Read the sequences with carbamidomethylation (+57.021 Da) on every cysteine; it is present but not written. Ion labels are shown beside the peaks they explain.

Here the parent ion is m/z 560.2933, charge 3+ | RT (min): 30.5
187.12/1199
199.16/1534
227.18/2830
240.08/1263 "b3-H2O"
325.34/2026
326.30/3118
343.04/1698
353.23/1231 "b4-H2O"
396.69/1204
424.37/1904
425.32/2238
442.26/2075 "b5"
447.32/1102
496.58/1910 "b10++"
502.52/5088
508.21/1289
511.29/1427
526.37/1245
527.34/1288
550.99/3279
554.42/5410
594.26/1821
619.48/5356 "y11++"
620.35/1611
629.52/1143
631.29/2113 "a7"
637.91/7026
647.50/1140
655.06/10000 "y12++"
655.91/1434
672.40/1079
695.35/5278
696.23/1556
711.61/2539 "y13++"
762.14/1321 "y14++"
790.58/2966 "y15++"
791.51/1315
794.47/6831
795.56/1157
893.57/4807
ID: VGTIAGCM(ox)VSDGVIKR
Probability: 90%
Modifications: oxidation on M8
Chemical formula: C69H123N21O23S2
Precursor error: +2.3 ppm
Explained intensity: 29%
Organism: Cutibacterium granulosum
Precursor neutral mass: 1677.858 Da

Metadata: Organism(s): Cutibacterium granulosum DSM 20700. The peptides result from digestion with trypsin. Instrument = Orbitrap Fusion Lumos; fragmentation = CID. The fragment scans are low resolution (about ±0.5 m/z).